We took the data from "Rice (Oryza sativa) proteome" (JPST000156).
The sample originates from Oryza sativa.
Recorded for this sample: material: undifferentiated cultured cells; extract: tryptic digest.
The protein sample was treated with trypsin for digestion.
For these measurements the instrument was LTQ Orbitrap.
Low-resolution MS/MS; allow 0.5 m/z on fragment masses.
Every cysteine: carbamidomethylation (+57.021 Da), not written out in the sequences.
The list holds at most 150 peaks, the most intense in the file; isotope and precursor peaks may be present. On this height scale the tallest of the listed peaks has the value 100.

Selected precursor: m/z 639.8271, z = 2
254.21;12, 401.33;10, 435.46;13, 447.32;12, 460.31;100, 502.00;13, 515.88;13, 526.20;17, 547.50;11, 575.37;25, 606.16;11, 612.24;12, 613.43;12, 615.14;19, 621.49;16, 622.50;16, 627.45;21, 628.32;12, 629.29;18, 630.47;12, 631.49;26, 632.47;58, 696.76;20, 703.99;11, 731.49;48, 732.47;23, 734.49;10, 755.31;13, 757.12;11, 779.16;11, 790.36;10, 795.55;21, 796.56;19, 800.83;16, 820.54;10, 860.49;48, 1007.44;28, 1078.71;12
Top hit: LSAFEVGDWVR (0.99)
Error: -0.6 ppm; Intensity explained: 47%; Cleavages seen: 7 of 10; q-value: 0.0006; From protein: RING-type E3 ubiquitin transferase (OsJ_18429, B9FPF5); Residues: 1240-1250; Protein's organism: Oryza sativa; Order taken from the database: L1-S2, W9-R11
Ion assignments: y3 at 460.31, y4 at 575.37, y5 at 632.47, y6 at 731.49, y7 at 860.49, y8 at 1007.44, y9 at 1078.71, b3-18 at 254.21, b4-18 at 401.33, y6 isotope at 732.47